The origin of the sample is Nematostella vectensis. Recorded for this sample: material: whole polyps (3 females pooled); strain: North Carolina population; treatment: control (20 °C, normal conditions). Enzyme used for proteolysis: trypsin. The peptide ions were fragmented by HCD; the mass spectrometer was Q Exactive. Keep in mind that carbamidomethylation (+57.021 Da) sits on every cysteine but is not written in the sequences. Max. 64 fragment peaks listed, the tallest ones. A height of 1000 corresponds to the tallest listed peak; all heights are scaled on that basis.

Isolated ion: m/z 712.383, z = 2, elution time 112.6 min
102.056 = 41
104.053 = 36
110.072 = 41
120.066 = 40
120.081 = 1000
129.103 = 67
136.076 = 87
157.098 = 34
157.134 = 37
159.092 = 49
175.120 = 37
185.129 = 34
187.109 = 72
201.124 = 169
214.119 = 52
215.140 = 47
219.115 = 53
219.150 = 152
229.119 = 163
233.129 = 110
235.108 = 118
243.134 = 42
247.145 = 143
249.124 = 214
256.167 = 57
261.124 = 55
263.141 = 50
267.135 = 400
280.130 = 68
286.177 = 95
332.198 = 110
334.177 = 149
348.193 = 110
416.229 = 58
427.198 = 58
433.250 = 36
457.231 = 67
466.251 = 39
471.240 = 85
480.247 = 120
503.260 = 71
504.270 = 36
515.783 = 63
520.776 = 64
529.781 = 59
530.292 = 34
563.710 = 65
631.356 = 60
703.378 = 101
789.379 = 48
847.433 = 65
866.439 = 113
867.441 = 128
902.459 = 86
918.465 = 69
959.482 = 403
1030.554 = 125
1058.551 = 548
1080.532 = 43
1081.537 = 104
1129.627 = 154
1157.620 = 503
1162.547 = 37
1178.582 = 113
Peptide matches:
1) SDRDLTTLGVVFT: 99%
Modifications: none
Monoisotopic mass: 1422.7355 Da
Peptide ends: one end was not made by the enzyme
Residues the ladder does not order: S1-T7
Interpreted peaks: y1-H2O = 102.056, y1 = 120.066, imm(F) = 120.081, int. GV-CO = 129.103, int. GV = 157.098, int. DL-CO = 201.124, int. LT = 215.140, int. VF-CO = 219.150, int. DL = 229.119, int. VF = 247.145, y2-H2O = 249.124, int. GVV = 256.167, y2 = 267.135, y3-H2O = 348.193, b9-H2O++ = 471.240, b9++ = 480.247, b10-H2O++ = 520.776, b10++ = 529.781, p-H2O++ = 703.378, b7 = 789.379, b8 = 902.459, b9 = 959.482, a10 = 1030.554, b10 = 1058.551, a11 = 1129.627, b11 = 1157.620